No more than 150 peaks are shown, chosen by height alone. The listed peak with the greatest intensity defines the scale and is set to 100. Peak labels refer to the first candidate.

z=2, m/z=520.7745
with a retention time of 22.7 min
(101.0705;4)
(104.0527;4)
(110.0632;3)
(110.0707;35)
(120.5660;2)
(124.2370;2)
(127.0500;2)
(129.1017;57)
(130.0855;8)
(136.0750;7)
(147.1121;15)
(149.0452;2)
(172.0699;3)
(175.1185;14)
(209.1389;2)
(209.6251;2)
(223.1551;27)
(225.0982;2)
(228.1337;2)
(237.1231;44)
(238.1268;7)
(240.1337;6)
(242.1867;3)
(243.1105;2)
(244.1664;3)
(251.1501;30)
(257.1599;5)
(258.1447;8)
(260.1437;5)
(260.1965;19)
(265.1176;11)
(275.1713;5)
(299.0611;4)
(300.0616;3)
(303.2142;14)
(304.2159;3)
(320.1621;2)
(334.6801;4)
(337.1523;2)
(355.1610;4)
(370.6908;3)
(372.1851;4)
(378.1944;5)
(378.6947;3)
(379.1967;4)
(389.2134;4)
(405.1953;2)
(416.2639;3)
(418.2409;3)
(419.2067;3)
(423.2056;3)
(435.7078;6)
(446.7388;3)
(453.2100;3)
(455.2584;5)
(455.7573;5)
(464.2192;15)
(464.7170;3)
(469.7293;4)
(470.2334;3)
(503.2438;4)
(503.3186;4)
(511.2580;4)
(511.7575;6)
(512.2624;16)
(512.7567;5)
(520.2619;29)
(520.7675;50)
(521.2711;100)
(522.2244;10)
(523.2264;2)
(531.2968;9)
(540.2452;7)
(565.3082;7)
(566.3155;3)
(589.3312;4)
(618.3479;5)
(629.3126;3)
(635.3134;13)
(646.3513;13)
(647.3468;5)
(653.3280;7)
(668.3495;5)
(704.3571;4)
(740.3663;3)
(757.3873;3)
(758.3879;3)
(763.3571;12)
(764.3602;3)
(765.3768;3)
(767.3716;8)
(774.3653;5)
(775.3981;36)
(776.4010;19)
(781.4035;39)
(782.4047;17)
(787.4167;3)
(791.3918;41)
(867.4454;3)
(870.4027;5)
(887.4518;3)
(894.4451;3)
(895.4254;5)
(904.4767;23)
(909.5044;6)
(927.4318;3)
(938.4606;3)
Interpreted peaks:
- 129.1017: y1-H2O
- 781.4035: y6
- 260.1965: y2
- 782.4047: y6 M+1
- 512.2624: precursor-NH3 2+
- 147.1121: y1
- 763.3571: b6-H2O
- 130.0855: y1-NH3
- 136.0750: Imm-Y
- 909.5044: y7
- 260.1437: b2
- 455.2584: y7 2+
- 455.7573: y7 2+ M+1
- 618.3479: y5
- 503.3186: y4
- 104.0527: Imm-M
- 764.3602: b6-H2O M+1
- 894.4451: b7
- 423.2056: b3
- 242.1867: y2-H2O
- 446.7388: y7-NH3 2+
- 405.1953: b3-H2O
Likeliest peptide: MKYDKDIK
Match confidence: 0.99
Runners-up: none
Elemental formula: C46H77N11O14S | Monoisotopic mass: 1039.5372 Da | Intensity explained: 24% | Bond coverage: 6 of 7 | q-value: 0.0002 | From protein: Translocation protein SEC62 (SEC62, Q99442) | Position in protein: 100-107 | Protein's organism: Homo sapiens
Further peaks fit a co-eluting peptide: LGDSHDLQR (2+, m/z 520.76): y1 175.1185, y3 416.2639, y5 668.3495, y7 870.4027, y8 927.4318

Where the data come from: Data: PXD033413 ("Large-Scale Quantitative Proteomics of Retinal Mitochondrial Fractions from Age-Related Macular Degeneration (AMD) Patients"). Organism(s): Homo sapiens. Recorded for this sample: material: retinal pigment epithelium, organelle-enriched fraction; clinical group: early AMD (Minnesota Grading System stage 2). Digestion: trypsin. Which instrument? Orbitrap Fusion Lumos.